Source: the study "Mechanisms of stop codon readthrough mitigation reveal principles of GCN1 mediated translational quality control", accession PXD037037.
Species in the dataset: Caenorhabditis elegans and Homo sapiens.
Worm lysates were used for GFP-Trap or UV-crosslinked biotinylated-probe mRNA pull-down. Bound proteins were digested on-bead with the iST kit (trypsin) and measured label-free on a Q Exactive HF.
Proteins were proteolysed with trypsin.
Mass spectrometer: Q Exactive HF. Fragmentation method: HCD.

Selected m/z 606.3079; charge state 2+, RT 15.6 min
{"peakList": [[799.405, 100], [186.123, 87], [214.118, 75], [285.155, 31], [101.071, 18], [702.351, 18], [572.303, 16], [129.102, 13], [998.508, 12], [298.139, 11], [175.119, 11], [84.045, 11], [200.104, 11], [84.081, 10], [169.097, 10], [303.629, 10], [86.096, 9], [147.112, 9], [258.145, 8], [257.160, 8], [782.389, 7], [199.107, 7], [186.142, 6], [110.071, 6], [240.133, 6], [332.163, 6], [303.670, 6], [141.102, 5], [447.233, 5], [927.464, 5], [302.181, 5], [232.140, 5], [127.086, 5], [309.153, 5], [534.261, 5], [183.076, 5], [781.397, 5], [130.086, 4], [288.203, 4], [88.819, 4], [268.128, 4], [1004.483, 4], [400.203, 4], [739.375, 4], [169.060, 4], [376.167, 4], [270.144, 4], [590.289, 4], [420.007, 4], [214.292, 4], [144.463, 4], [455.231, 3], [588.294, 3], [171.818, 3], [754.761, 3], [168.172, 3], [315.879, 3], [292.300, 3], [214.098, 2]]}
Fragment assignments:
- 175.12: y1 +R
- 232.14: y2 +G
- 447.23: y4 +SQ
- 534.26: y5 +S
- 702.35: y7 +PA
- 799.41: y8 +P
- 400.20: y8²⁺
- 927.46: y9 +Q
- 998.51: y10 +A
- 214.12: b2 +NV
- 285.16: b3 +A
- 781.40: y8-H2O
- 455.23: y9-H2O²⁺
- 268.13: b3-NH3
- 590.29: b6-NH3
- 186.12: a2
- 257.16: a3
- 141.10: int. PA-CO
- 169.10: int. PA
- 200.10: int. AQ
- 84.05: immonium Q-NH3
- 101.07: immonium Q
Call: NVAQPPASSQGR
Confidence: 99%
Formula: C49H82N18O18 | Precursor error: -3.5 ppm | Share of listed intensity explained: 67% | Bonds covered: 8 of 11 | Protein's organism: Homo sapiens | Observed mass: 1210.601 Da | Residues whose order the peaks leave open: N1-V2, P6-A7, S9-Q10